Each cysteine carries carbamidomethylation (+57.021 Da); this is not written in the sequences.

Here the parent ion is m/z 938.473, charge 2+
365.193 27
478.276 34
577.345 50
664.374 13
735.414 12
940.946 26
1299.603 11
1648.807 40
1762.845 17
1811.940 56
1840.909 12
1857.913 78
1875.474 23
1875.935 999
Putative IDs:
- LNHLVSATM[Oxidation]SGVTTCLR, probability 90%
Mods: oxidation on M9; Monoisotopic mass: 1874.9343 Da; Backbone bonds with an ion: 7 of 16; Observed mass: 1874.931 Da
Annotated peaks:
365.193 27 b3
478.276 34 b4
577.345 50 b5
664.374 13 b6
735.414 12 b7
940.946 26 ?
1299.603 11 y12
1648.807 40 y15
1762.845 17 y16
1811.940 56 ?
1840.909 12 ?
1857.913 78 ?
1875.474 23 ?
1875.935 999 precursor

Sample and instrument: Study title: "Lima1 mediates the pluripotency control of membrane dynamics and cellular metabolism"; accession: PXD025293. Material from Mus musculus was analysed. Recorded for this sample: treatment: proximity-dependent biotinylation of Lima1 interactors; extract: anti-biotin antibody enrichment of biotinylated peptides. The digesting enzyme was trypsin. The instrument in this experiment was timsTOF Pro. Fragments with a clear isotope pattern were recalculated as singly charged ions.